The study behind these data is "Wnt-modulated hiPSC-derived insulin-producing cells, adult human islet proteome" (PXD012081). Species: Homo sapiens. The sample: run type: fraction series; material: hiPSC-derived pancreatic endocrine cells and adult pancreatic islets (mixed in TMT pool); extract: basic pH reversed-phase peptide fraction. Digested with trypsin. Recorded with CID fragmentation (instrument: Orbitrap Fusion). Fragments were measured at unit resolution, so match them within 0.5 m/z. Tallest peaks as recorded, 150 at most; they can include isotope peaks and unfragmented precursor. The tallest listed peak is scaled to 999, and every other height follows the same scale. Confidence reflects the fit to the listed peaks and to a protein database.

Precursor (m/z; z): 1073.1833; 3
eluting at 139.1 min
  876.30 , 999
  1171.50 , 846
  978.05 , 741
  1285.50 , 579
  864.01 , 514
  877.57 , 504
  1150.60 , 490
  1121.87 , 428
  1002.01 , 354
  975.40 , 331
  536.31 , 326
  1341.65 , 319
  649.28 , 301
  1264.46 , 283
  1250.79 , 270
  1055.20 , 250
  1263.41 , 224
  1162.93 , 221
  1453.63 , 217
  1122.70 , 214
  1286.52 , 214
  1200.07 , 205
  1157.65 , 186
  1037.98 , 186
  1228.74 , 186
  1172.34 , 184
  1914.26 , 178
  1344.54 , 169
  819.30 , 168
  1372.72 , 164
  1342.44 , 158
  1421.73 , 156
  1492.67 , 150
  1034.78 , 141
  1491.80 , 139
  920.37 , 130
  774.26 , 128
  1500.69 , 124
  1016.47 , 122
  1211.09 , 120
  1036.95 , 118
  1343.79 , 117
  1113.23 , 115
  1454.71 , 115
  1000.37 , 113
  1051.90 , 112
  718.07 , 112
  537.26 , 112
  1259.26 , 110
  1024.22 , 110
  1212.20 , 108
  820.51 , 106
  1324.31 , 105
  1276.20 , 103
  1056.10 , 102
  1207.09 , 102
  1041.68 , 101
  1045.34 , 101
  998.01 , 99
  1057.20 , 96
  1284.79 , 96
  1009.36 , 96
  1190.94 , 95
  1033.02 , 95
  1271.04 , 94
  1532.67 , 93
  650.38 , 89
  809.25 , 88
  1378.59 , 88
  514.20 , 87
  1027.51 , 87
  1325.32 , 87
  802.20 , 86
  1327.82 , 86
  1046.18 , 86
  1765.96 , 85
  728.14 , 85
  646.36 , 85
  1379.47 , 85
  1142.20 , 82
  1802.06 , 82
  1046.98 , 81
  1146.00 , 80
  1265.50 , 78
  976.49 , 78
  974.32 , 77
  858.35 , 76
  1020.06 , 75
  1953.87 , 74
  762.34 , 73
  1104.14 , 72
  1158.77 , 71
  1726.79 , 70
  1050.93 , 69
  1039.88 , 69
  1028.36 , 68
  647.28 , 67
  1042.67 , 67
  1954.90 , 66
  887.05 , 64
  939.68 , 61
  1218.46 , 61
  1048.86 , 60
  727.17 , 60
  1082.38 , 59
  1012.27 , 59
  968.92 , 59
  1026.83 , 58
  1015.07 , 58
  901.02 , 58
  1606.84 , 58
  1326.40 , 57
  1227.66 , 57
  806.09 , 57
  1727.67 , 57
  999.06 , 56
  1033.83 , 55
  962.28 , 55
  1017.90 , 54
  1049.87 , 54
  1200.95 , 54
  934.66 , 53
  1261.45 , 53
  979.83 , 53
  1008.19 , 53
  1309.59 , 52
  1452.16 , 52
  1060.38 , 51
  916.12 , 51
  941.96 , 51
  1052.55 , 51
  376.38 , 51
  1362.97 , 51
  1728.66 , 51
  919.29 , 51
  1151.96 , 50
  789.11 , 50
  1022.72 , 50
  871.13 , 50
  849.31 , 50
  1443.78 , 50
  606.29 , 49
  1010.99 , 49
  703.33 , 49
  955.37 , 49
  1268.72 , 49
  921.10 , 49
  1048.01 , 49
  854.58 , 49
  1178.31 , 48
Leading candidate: [Acetyl]-GDTSEDASIHRLEGTDLDC[Carbamidomethyl]QVGGLIC[Carbamidomethyl]K[TMT6plex] [firm, 99%]
Modifications: acetylation on the N-terminus, carbamidomethylation on C19, carbamidomethylation on C26 and a TMT 6/10/11-plex tag on K27; Theoretical neutral mass: 3216.5230 Da; Precursor error: +1.6 ppm; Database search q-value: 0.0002; Protein: Pre-mRNA-splicing factor ATP-dependent RNA helicase PRP16 (DHX38, Q92620); Protein positions: 2-28; Organism: Homo sapiens; Stretches of unproven order: G1-D2, T3-E5, D6-A7, G14-T15, C19-Q20
Marked peaks: 536.31 y2, 537.26 y2 isotope, 606.29 b11 2+, 649.28 y3, 650.38 y3 isotope, 718.07 b7, 727.17 b13 2+, 762.34 y4, 819.30 y5, 858.35 y6-H2O, 864.01 b16 2+, 876.30 y6, 920.37 b17 2+, 975.40 y7, 976.49 y7 isotope, 978.05 b18 2+, 1002.01 y25 3+, 1055.20 b10, 1056.10 b10 isotope, 1121.87 b20 2+, 1150.60 y18 2+, 1171.50 b21 2+, 1190.94 b22-H2O 2+, 1200.07 b22 2+, 1207.09 y19 2+, 1228.74 b23 2+, 1250.79 y20 2+, 1263.41 y9, 1285.50 b24 2+, 1324.31 b12, 1325.32 b12 isotope, 1341.65 b25 2+, 1343.79 y22 2+, 1378.59 y10, 1379.47 y10 isotope, 1421.73 b26 2+, 1453.63 b13, 1454.71 b13 isotope, 1491.80 y11, 1606.84 y12